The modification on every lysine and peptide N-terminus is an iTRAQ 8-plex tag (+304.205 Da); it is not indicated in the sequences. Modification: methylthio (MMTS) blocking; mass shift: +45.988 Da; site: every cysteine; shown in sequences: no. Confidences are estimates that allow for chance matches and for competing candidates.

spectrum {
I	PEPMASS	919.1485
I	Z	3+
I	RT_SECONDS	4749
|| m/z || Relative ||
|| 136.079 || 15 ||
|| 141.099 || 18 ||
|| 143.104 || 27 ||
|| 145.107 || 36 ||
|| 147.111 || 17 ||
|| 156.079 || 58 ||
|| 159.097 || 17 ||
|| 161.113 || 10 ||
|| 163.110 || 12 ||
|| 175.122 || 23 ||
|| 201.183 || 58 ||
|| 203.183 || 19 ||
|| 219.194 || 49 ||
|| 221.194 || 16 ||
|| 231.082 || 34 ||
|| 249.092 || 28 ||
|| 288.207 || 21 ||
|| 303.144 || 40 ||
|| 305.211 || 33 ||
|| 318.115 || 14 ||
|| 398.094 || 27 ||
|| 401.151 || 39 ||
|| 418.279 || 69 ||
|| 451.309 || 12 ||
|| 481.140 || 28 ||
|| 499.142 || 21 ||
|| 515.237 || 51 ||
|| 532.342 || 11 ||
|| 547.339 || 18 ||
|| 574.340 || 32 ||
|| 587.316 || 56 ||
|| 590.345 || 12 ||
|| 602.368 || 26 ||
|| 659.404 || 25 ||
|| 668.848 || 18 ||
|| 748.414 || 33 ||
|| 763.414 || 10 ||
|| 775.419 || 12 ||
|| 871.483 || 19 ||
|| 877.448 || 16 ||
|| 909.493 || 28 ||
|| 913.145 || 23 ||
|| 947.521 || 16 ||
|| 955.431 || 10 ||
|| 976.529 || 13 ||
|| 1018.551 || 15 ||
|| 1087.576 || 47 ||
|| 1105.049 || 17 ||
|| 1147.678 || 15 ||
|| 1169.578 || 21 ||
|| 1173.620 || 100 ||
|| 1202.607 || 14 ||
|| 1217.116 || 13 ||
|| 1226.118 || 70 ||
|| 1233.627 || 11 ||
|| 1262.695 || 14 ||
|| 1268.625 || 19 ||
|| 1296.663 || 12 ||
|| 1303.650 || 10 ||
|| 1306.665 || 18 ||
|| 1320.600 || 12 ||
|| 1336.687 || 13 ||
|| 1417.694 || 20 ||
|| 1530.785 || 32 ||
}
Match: IESEGGVTETWN[Deamidated]SNKPELR (98%)
Formula: C105[13C]14H191N31[15N]2O41
Monoisotopic mass: 2754.4286 Da
Precursor mass error: -1.8 ppm
Order not shown by the fragments: S3-E4, T8-E9, T10-W11, S13-E17
Marked peaks: {"y1 +R": 175.122, "y2 +L": 288.207, "y7": 1147.678, "y7²⁺": 574.340, "y8 +N[Deamidated]": 1262.695, "y10²⁺ +TW": 775.419, "y17²⁺": 1105.049, "y18²⁺ +E": 1169.578, "b2 +IE": 547.339, "b4 +SE": 763.414, "b6 +GG": 877.448, "b7 +V": 976.529, "b17-NH3²⁺": 1226.118, "p-H2O³⁺": 913.145, "intact tag": 305.211}

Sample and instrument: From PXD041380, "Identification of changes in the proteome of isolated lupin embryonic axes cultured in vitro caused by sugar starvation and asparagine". Species listed for the study: Lupinus albus and Lupinus mutabilis. The study asks how sugar starvation and asparagine feeding change the proteome of lupin embryonic axes, with a focus on lipid breakdown, peroxisomes and autophagy. Embryonic axes of white lupin and Andean lupin were isolated from imbibed seeds and cultured for 96 h in the dark on Heller medium with or without 60 mM sucrose, each with or without 35 mM asparagine. Proteins were compared by multiplexed iTRAQ labelling in three independent experiments. Digestion enzyme: trypsin. The peptides were measured on Q Exactive.